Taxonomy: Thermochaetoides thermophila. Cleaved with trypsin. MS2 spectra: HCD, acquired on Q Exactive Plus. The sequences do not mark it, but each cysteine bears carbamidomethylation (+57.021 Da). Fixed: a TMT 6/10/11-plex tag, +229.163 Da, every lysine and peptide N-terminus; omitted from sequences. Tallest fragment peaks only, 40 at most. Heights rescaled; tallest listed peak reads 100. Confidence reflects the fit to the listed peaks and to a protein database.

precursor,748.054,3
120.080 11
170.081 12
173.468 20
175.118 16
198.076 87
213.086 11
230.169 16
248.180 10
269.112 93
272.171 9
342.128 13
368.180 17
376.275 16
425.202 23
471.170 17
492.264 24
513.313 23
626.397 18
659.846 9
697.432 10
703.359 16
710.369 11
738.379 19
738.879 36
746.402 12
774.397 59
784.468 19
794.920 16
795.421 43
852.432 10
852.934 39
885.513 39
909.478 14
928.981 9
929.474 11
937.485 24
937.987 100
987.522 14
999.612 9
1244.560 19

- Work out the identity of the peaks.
  y1 +R 175.118, y2 +P 272.171, y5 +GAL 513.313, y6 +I 626.397, y7 +A 697.432, y8 +S 784.468, y9 +T 885.513, b2 +FD 492.264, b4 +PN 703.359, b5 +A 774.397, b9 1244.560, a5 746.402, internal PDE 342.128, internal PDEE 471.170, immonium F 120.080, tag ion 230.169

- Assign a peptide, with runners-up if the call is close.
  FDPNAPDEEITSAIGALPR
Certainty: very strong, 99%
Other candidates: none in contention

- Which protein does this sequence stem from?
  NAD(P)-binding domain-containing protein (CTHT_0018810, G0S2X2, Chaetomium thermophilum), residues 53 to 71.

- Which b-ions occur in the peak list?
  b2, b4, b5 and b9.

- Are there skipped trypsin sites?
  No, none.